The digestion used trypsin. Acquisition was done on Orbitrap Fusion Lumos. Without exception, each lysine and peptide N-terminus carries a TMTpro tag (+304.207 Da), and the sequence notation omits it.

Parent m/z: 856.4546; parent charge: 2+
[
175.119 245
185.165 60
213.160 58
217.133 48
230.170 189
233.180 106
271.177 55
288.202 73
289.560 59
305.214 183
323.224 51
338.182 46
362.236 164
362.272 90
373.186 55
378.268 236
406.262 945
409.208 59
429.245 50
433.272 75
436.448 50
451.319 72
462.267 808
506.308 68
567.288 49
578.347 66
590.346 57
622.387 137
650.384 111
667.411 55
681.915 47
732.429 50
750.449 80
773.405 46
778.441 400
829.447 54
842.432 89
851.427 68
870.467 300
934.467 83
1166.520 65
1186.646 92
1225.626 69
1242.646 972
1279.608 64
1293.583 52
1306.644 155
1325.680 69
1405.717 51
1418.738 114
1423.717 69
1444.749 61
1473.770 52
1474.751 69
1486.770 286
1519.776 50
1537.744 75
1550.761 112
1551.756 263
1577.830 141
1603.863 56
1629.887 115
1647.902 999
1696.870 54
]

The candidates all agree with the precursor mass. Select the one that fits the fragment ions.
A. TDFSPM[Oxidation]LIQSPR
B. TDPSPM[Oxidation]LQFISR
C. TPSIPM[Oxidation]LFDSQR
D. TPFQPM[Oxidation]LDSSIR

It is D, TPFQPM[Oxidation]LDSSIR. Matched b and y ion counts: 4 for A, 3 for B, 4 for C and 8 for D.

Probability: 99%
Peak annotations:
175.119  y1
271.177  y2-NH3
288.202  y2
305.214  whole tag
373.186  PFQ internal
378.268  a1
406.262  b1
462.267  y4
622.387  a3
650.384  b3
750.449  a4
778.441  b4
870.467  y8-CH4SO
934.467  y8
1186.646  b8-CH4SO
1242.646  y11-CH4SO
1306.644  y11
1519.776  b11-H2O